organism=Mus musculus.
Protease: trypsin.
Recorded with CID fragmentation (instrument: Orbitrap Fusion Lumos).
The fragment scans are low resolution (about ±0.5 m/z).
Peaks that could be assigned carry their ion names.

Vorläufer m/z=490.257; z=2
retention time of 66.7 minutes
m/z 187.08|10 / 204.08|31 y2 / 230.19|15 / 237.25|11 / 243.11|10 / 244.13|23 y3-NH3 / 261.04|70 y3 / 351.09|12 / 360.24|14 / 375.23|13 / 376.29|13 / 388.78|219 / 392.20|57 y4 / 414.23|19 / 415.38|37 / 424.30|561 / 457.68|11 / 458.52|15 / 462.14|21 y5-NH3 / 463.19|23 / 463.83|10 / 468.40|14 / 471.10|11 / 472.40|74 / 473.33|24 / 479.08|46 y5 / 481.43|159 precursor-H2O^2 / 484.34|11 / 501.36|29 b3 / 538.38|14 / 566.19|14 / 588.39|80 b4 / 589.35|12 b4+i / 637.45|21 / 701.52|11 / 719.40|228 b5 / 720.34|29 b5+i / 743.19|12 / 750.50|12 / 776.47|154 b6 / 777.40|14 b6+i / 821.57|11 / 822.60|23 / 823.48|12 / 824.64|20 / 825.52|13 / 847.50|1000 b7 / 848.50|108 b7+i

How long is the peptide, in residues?
8 residues long.

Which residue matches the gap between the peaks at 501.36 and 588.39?
The separation is 87.03, consistent with serine (S) at residue mass 87.03.

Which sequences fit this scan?
(+229.16)-ALSSMGAN (99%)

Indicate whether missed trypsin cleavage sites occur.
No site was missed.

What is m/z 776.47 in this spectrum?
That peak, m/z 776.47, is b6: the first 6 residues (ALSSMG), charge 1+.

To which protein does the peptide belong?
Troponin T, fast skeletal muscle (Tnnt3, Q9QZ47), residues 160 to 167.

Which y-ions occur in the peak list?
y2, y3, y4 and y5.